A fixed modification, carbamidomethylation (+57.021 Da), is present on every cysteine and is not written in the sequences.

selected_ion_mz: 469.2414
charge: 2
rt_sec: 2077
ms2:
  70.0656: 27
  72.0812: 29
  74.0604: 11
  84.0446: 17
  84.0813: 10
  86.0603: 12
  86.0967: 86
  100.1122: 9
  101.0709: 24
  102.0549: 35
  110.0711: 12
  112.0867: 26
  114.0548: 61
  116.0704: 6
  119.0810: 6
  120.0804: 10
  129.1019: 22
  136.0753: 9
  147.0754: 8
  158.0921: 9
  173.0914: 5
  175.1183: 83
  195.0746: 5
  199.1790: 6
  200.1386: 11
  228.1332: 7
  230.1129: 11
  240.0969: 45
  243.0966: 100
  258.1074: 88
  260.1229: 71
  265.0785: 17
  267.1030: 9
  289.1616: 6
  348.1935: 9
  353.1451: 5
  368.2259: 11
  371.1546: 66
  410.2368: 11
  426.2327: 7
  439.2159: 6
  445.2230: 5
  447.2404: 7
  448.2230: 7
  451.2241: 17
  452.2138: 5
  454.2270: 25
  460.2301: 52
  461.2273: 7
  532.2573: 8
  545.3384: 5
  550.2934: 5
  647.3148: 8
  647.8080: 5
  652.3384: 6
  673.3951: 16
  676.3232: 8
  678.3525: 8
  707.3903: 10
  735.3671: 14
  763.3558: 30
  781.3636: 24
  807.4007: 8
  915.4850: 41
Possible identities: unknown

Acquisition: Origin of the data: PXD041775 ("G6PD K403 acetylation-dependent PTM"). The sample comes from Homo sapiens. Recorded for this sample: strain: HEK293T; material: immunoprecipitated Flag-tagged G6PD (gel band); extract: anti-Flag immunoprecipitation, in-gel tryptic digest. The digest was prepared with trypsin. Spectra from Q Exactive, fragmentation method HCD.